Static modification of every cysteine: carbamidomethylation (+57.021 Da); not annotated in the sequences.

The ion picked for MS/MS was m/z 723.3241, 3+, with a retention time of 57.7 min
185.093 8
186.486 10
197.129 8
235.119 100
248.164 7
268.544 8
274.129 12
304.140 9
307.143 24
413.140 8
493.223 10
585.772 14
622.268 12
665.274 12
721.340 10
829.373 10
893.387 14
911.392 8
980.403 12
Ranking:
#1 HPSMETLDSPAGSHVEWCK [highly likely]
PTMs: only the fixed ones
Chemical formula: C92H138N26O31S2
Error: +1.9 ppm
Explained intensity: 78%
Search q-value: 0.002
Precursor neutral mass: 2166.950 Da
Residues whose order the peaks leave open: H1-P2, S3-D8, P10-H14, C18-K19
Fragment ions:
ion	m/z
y2	307.143
y3	493.223
y4	622.268
y5	721.340
y10++	585.772
b2	235.119
b8	911.392
b3-H2O	304.140
b6-H2O	665.274
b8-H2O	893.387
b16-H2O++	829.373
int(PS)	185.093

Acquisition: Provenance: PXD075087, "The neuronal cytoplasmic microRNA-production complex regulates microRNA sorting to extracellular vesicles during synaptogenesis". Source species: Rattus norvegicus. Recorded for this sample: material: primary embryonic neurons; time: 7 days in vitro; treatment: TRBP antibody immunoprecipitation. The sample was digested using trypsin. Measurements were performed with Q Exactive Plus as the instrument.